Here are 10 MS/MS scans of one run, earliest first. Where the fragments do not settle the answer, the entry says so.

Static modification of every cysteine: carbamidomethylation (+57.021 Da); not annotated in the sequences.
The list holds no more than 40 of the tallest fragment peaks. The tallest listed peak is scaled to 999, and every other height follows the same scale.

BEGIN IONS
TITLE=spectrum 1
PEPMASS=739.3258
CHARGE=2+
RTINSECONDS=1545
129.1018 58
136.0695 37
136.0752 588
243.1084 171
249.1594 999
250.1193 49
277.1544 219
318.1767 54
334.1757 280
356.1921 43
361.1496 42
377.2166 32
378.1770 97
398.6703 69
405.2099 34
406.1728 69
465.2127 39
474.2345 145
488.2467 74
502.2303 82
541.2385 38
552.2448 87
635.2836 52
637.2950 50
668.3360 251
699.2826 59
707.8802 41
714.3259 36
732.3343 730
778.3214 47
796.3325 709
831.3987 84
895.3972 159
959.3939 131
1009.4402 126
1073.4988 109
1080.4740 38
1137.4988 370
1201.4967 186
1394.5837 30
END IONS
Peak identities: 129.1018 is y1-H2O, 136.0752 is immonium Y, 243.1084 is int. GAN, 249.1594 is a2, 277.1544 is b2, 318.1767 is y4, 334.1757 is b3, 356.1921 is int. IGAN, 377.2166 is a4, 398.6703 is y8++, 405.2099 is b4, 406.1728 is int. GANY, 465.2127 is y5, 488.2467 is y6-CH4SO, 502.2303 is b5-NH3, 552.2448 is y6, 635.2836 is y7-CH4SO, 699.2826 is y7, 732.3343 is y8-CH4SO, 778.3214 is y8-H2O, 796.3325 is y8, 895.3972 is y9-CH4SO, 959.3939 is y9, 1009.4402 is y10-CH4SO, 1080.4740 is y11-CH4SO, 1137.4988 is y12-CH4SO, 1201.4967 is y12
Best candidate: YIGANYPM[Oxidation]SM[Oxidation]GGGK
Reliability: 99%
Other possibilities: none close

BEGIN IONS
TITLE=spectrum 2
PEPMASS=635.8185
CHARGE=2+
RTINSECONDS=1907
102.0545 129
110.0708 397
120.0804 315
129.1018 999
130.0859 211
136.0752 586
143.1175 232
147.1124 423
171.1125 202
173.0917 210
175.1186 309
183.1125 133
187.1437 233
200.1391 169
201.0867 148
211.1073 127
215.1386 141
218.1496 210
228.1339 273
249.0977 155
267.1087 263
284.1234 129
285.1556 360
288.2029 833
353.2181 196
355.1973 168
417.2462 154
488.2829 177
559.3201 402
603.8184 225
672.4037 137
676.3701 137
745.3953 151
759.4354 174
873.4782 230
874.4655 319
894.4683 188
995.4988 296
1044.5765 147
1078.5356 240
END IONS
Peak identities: 120.0804 is immonium F, 175.1186 is y1, 288.2029 is y2, 603.8184 is precursor-CH4SO++, 995.4988 is y9, 1078.5356 is y10-CH4SO
Best candidate: KM[Oxidation]GGMTFVDLR
Reliability: 85%
Other possibilities: none close
Likely co-fragmented peptide: LNGLNSIAAAQAK/2 at m/z 635.86, with 147.1124 is y1, 218.1496 is y2, 228.1339 is b2, 285.1556 is b3, 417.2462 is y4, 488.2829 is y5, 559.3201 is y6, 672.4037 is y7, 759.4354 is y8, 873.4782 is y9

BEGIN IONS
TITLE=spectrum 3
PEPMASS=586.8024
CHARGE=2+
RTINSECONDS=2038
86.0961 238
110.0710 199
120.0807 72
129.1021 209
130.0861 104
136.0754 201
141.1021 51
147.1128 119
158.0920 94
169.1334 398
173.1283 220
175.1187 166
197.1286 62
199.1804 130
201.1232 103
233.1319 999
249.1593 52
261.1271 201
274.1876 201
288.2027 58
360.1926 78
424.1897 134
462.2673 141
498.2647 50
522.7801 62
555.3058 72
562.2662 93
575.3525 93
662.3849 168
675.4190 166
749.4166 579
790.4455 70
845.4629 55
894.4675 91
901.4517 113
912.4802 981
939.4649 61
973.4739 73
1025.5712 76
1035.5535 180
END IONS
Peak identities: 86.0961 is immonium L/I, 136.0754 is immonium Y, 158.0920 is y1-NH3, 173.1283 is int. SL-CO, 175.1187 is y1, 197.1286 is b2-CH4SO, 201.1232 is int. SL, 233.1319 is a2, 261.1271 is b2, 360.1926 is b3-CH4SO, 424.1897 is b3, 462.2673 is y4, 575.3525 is y5, 662.3849 is y6, 749.4166 is y7, 894.4675 is y8-H2O, 912.4802 is y8, 1025.5712 is y9
Best candidate: M[Oxidation]IYSSLSLSR
Reliability: 99%
Other possibilities: none close

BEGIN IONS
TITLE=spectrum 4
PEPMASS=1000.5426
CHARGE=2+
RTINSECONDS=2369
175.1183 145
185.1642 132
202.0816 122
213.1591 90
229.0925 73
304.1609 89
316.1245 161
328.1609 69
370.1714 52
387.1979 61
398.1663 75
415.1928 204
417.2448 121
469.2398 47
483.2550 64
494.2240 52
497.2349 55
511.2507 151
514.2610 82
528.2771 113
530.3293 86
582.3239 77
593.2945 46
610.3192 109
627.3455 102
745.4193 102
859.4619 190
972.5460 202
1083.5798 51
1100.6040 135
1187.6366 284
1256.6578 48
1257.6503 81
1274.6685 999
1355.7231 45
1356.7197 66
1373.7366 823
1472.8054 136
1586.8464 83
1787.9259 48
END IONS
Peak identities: 175.1183 is y1, 185.1642 is a2, 202.0816 is int. SN, 213.1591 is b2, 229.0925 is int. NN, 304.1609 is y2, 316.1245 is int. SNN, 328.1609 is int. NNV, 415.1928 is int. VSNN, 417.2448 is y3, 511.2507 is b5-NH3, 528.2771 is b5, 530.3293 is y4, 610.3192 is b6-NH3, 627.3455 is b6, 745.4193 is y6, 859.4619 is y7, 972.5460 is y8, 1083.5798 is y9-NH3, 1100.6040 is y9, 1187.6366 is y10, 1256.6578 is y11-H2O, 1257.6503 is y11-NH3, 1274.6685 is y11, 1355.7231 is y12-H2O, 1356.7197 is y12-NH3, 1373.7366 is y12, 1472.8054 is y13, 1586.8464 is y14, 1787.9259 is y16
Best candidate: LVSNNVVSSQLNSQIIER
Reliability: 99%
Other possibilities: none close

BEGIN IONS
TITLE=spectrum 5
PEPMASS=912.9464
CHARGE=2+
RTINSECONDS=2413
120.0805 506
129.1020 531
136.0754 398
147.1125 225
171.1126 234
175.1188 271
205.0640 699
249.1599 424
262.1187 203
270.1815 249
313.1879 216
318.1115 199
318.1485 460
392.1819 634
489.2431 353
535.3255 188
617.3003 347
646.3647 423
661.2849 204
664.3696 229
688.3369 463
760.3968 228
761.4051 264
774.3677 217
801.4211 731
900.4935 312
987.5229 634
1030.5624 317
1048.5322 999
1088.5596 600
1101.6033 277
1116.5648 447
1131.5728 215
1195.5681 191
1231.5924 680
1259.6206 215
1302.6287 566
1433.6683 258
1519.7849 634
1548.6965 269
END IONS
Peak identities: 120.0805 is immonium F, 129.1020 is y1-H2O, 147.1125 is y1, 205.0640 is b2, 313.1879 is int. LAQ, 318.1485 is b3, 535.3255 is y4, 646.3647 is y5-H2O, 661.2849 is int. PGTEEF, 664.3696 is y5, 1048.5322 is y9, 1131.5728 is y10-CH4SO, 1195.5681 is y10
Best candidate: GM[Oxidation]LAQIM[Oxidation]PGTEEFLQK
Reliability: 90%
Other possibilities: none close

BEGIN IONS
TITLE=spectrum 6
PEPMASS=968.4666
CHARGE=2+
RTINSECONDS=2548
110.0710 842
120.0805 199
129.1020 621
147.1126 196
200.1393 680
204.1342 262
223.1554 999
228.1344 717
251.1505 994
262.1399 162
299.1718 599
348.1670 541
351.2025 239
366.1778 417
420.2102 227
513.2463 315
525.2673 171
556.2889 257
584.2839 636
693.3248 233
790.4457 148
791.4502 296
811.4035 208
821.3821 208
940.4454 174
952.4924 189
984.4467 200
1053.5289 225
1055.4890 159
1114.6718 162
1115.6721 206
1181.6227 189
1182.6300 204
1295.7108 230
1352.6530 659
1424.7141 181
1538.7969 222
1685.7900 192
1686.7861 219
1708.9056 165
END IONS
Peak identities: 110.0710 is immonium H, 120.0805 is immonium F, 129.1020 is y1-H2O, 147.1126 is y1, 223.1554 is a2, 251.1505 is b2, 262.1399 is y2, 348.1670 is b3-H2O, 366.1778 is b3, 420.2102 is y4, 513.2463 is b4, 556.2889 is a5, 584.2839 is b5, 693.3248 is y6, 821.3821 is y7, 952.4924 is b9, 984.4467 is y8, 1055.4890 is y9, 1352.6530 is y12, 1685.7900 is y15, 1686.7861 is y15 13C
Best candidate: HLDFAPSLAYQCLASDK
Reliability: 99%
Other possibilities: none close

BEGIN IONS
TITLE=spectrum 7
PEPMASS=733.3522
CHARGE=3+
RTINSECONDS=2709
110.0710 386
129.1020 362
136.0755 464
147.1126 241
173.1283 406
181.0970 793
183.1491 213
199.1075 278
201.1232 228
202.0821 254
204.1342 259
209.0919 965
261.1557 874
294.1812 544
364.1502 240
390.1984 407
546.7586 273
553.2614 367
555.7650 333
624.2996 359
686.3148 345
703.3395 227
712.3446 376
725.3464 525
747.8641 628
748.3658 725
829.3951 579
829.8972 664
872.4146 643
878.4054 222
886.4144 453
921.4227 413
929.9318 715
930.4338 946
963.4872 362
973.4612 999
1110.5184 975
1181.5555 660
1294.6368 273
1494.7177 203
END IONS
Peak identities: 110.0710 is immonium H, 129.1020 is y1-H2O, 136.0755 is immonium Y, 147.1126 is y1, 173.1283 is int. LS-CO, 199.1075 is a2, 201.1232 is int. LS, 202.0821 is int. SN, 204.1342 is y2, 209.0919 is b2-H2O, 261.1557 is y3, 364.1502 is int. YAE, 390.1984 is y4, 546.7586 is y10-H2O++, 553.2614 is y5, 555.7650 is y10++, 624.2996 is y6, 686.3148 is b6-H2O, 703.3395 is y13-H2O++, 712.3446 is y13++, 725.3464 is y7, 747.8641 is y14++, 748.3658 is y14++ 13C, 829.3951 is y15++, 829.8972 is y15++ 13C, 872.4146 is y8, 886.4144 is y16++, 921.4227 is y17-NH3++, 929.9318 is y17++, 930.4338 is y17++ 13C, 973.4612 is y9, 1110.5184 is y10, 1181.5555 is y11, 1294.6368 is y12, 1494.7177 is y14
Best candidate: EPLSNYAELAHTFTAYEGGK
Reliability: 99%
Other possibilities: none close

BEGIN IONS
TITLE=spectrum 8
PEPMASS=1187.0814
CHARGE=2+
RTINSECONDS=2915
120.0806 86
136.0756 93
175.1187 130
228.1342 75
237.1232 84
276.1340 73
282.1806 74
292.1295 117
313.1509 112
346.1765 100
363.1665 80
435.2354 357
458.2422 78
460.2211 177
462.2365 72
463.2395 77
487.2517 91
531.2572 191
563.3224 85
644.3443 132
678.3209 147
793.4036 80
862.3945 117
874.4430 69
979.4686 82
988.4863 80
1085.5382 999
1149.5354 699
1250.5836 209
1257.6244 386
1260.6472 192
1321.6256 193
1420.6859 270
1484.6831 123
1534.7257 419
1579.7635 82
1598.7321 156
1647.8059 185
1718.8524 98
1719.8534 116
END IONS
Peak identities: 120.0806 is immonium F, 136.0756 is immonium Y, 175.1187 is y1, 228.1342 is int. GGL, 276.1340 is int. GFA, 282.1806 is b3-H2O, 292.1295 is int. SGF, 313.1509 is int. TPGG, 363.1665 is int. SGFA, 435.2354 is y3, 462.2365 is int. ALNY, 644.3443 is b7-H2O, 678.3209 is y6, 874.4430 is y8-CH4SO, 988.4863 is y10-CH4SO, 1085.5382 is y11-CH4SO, 1149.5354 is y11, 1250.5836 is y12, 1257.6244 is y13-CH4SO, 1321.6256 is y13, 1420.6859 is y14-CH4SO, 1484.6831 is y14, 1534.7257 is y15-CH4SO, 1598.7321 is y15, 1647.8059 is y16-CH4SO, 1718.8524 is y17-CH4SO, 1719.8534 is y17-CH4SO 13C
Best candidate: LSVSGFALNYATPGGLM[Oxidation]GGEPYR
Reliability: 60%
Other possibilities: ISVSGFALNYATPGGLM[Oxidation]GGEPYR (confidence 30%)
The I/L forms fit the peaks equally well.

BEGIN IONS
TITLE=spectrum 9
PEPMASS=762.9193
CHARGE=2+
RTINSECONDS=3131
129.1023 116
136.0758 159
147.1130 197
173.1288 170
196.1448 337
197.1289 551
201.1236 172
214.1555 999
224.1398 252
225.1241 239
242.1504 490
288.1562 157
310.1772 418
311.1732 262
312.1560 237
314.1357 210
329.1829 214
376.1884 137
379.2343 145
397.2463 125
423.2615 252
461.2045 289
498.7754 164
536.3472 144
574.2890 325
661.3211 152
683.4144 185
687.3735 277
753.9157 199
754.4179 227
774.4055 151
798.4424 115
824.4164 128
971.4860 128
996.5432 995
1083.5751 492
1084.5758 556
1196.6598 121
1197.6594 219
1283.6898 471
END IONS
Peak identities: 129.1023 is y1-H2O, 136.0758 is immonium Y, 147.1130 is y1, 173.1288 is int. LS-CO, 201.1236 is int. LS, 214.1555 is a2, 224.1398 is b2-H2O, 225.1241 is b2-NH3, 242.1504 is b2, 288.1562 is int. SLS, 310.1772 is y2, 311.1732 is b3-H2O, 312.1560 is b3-NH3, 314.1357 is int. PTD, 329.1829 is b3, 376.1884 is int. DFL, 423.2615 is y3, 461.2045 is int. PTDF, 498.7754 is y8++, 536.3472 is y4, 574.2890 is int. PTDFL, 683.4144 is y5, 687.3735 is int. PTDFLL, 753.9157 is precursor-H2O++, 754.4179 is precursor-H2O++ 13C, 798.4424 is y6, 824.4164 is b8-H2O, 971.4860 is b9-H2O, 996.5432 is y8, 1083.5751 is y9, 1084.5758 is b10-H2O, 1196.6598 is y10, 1197.6594 is b11-H2O, 1283.6898 is y11
Best candidate: QLSLSPTDFLLYK
Reliability: 99%
Other possibilities: none close

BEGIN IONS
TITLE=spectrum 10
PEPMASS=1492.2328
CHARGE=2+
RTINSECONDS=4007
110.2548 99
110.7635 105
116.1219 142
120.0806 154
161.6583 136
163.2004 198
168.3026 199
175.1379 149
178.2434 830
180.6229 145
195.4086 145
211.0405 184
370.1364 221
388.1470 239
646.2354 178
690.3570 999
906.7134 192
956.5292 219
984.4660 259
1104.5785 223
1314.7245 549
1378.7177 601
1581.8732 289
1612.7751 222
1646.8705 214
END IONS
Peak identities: 120.0806 is immonium F, 370.1364 is b4-H2O, 388.1470 is b4, 690.3570 is y6, 984.4660 is y8, 1104.5785 is y10-CH4SO, 1314.7245 is y12-CH4SO, 1378.7177 is y12, 1581.8732 is y15-CH4SO
Best candidate: DGTNVLDFGTGGGFPGIPLAIM[Oxidation]FPNANFK
Reliability: 60%
Other possibilities: none close

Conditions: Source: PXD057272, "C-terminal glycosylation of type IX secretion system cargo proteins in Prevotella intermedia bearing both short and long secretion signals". organism=Prevotella intermedia ATCC 25611 = DSM 20706. Sample details: strain: ATCC 25611; medium: brain-heart infusion and tryptic soy broth with hemin, vitamin K and cysteine; time: 24 h growth. Digestion of the proteins employed trypsin. Mass spectrometer: Orbitrap Fusion Lumos.